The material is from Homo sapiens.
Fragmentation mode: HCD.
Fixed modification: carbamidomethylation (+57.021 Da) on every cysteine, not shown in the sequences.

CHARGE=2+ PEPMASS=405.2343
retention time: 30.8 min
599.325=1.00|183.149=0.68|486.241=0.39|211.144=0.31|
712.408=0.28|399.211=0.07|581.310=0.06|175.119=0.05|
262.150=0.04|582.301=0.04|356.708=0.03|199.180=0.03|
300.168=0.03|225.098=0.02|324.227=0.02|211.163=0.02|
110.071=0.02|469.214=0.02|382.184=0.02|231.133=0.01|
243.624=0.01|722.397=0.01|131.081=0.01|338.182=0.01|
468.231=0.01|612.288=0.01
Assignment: PIISHSR
Assignment confidence: 99%
Close rivals: none
Mods: none; Formula: C35H60N12O10; Backbone bonds with an ion: 6 of 6; Measured neutral mass: 808.454 Da
Fragment matches:
110.07: H immonium
175.12: y1
183.15: a2
211.14: b2
225.10: int. SH
243.62: y4^2
262.15: y2
300.17: y5^2
324.23: b3
338.18: int. ISH
356.71: y6^2
382.18: y3-17
399.21: y3
468.23: y4-18
469.21: y4-17
486.24: y4
581.31: y5-18
582.30: y5-17
599.33: y5
712.41: y6